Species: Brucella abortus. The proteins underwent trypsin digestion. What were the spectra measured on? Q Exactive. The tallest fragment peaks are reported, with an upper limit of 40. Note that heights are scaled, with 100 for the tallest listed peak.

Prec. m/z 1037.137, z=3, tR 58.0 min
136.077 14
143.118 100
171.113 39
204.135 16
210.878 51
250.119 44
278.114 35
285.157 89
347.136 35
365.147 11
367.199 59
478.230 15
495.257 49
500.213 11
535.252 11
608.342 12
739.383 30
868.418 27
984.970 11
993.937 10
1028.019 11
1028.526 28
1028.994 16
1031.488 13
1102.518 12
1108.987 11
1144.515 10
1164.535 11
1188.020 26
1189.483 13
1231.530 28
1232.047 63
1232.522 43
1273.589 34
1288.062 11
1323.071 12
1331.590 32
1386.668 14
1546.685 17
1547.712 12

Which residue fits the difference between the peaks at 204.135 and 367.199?
Measured gap 163.064 versus residue mass 163.063: a match to tyrosine (Y).

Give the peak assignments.
204.135 (y2 +GK) | 367.199 (y3 +Y) | 495.257 (y4 +Q) | 608.342 (y5 +I) | 739.383 (y6 +M) | 868.418 (y7 +E) | 1031.488 (y8 +Y) | 1102.518 (y9 +A) | 1273.589 (y11 +GN) | 1386.668 (y12 +I) | 1108.987 (y19^2) | 1188.020 (y21^2 +SA) | 1231.530 (y22^2 +S) | 1288.062 (y23^2 +I) | 1331.590 (y24^2 +S) | 171.113 (b2 +GI) | 285.157 (b3 +N) | 535.252 (b5 +YS) | 478.230 (y4-17) | 1323.071 (y24-17^2) | 143.118 (a2) | 250.119 (int. NY-28) | 278.114 (int. NY) | 347.136 (int. NYS-18) | 365.147 (int. NYS) | 136.077 (imm(Y))

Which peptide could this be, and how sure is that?
GINYSISSAC(cam)ATSNHC(cam)IGNAYEMIQYGK
Estimated probability: 0.99